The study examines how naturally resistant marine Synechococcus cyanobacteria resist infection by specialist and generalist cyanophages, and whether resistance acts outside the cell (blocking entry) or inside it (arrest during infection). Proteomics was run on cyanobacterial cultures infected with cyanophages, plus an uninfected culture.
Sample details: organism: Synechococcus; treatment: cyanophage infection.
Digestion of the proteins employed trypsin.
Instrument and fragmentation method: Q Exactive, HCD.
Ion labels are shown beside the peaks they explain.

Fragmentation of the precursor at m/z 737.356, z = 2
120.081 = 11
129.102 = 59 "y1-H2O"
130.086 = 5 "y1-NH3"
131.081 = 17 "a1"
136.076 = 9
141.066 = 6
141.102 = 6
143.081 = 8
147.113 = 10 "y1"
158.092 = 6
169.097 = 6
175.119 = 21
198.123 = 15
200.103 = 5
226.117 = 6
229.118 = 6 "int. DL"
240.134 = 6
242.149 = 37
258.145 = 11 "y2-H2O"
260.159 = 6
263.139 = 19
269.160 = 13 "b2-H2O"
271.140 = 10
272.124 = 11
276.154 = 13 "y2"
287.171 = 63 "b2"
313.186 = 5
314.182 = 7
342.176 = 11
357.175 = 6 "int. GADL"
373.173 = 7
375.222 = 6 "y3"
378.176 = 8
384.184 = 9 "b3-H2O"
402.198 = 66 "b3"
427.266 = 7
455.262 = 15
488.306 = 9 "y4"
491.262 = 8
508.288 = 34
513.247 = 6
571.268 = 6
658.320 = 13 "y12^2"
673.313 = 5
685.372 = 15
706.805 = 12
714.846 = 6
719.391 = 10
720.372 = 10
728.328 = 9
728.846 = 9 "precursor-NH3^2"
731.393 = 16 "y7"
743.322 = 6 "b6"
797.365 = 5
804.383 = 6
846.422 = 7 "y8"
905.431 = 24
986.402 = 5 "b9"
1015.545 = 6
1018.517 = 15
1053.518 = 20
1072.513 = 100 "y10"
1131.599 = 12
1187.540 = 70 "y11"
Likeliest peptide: (cam)-TKDPEDGADLVEK (confidence 0.85)
Formula: C61H100N16O26 | Calculated mass: 1472.6995 Da | Matched intensity: 53% | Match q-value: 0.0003